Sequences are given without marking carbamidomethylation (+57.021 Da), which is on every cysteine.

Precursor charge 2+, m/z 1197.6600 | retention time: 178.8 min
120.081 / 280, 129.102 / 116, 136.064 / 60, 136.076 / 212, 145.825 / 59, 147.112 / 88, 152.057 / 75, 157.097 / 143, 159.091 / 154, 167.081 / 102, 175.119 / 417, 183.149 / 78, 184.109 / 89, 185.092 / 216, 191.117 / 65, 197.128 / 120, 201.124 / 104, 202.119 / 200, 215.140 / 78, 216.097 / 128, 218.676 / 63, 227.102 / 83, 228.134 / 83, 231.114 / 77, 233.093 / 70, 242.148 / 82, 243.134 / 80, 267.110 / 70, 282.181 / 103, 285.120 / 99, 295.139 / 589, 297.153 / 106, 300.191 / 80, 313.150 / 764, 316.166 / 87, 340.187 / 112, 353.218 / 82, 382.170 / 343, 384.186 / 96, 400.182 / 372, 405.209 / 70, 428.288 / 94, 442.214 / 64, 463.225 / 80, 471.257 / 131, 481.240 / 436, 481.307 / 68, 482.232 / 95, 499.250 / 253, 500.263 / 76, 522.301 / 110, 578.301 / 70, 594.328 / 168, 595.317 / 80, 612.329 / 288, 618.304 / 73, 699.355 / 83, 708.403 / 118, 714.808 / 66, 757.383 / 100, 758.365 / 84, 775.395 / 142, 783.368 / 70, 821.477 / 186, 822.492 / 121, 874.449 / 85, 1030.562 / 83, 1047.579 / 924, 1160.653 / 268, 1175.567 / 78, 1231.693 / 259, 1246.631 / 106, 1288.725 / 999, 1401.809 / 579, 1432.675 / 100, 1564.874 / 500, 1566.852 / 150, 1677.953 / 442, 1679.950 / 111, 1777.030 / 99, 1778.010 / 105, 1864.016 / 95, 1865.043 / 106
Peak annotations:
- 175.119: y(1) +R
- 522.301: y(4) +SFL
- 708.403: y(6) +SV
- 821.477: y(7) +L
- 1047.579: y(9) +PE
- 1160.653: y(10) +L
- 1231.693: y(11) +A
- 1288.725: y(12) +G
- 1401.809: y(13) +L
- 1564.874: y(14) +Y
- 1677.953: y(15) +L
- 1777.030: y(16) +V
- 316.166: b(3) +AFP
- 1030.562: y(9)-NH3
- 699.355: b(7)-H2O
- 191.117: a(2)
- 242.148: int(LGA)
- 282.181: int(ALP)
- 295.139: int(PSQ-H2O)
- 300.191: int(SVL)
- 313.150: int(PSQ)
- 340.187: int(LPE)
- 400.182: int(PSQS)
- 499.250: int(PSQSV)
- 120.081: Imm-F
- 136.076: Imm-Y
Ranking:
#1 AFPSQSVLYLGALPELSVSFLR 99%
Mods: none
Molecular formula: C113H176N26O31
Theoretical neutral mass: 2393.2995 Da
Precursor error: +2.5 ppm
Backbone bonds with an ion: 13 of 21
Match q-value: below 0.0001
Source protein: Fructose repressor (Catabolite repressor/activator) (LacI-family transcriptional regulator) (fruR, B4F121)
Location: 176-197
Residues the ladder does not order: A1-P3, S4-S6, P14-E15, S17-V18, S19-L21

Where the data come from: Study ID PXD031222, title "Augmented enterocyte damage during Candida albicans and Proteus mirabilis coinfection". Organisms in this study: Candida albicans and Proteus mirabilis HI4320. Enzymatic digestion was performed using trypsin. Instrument: Q Exactive HF.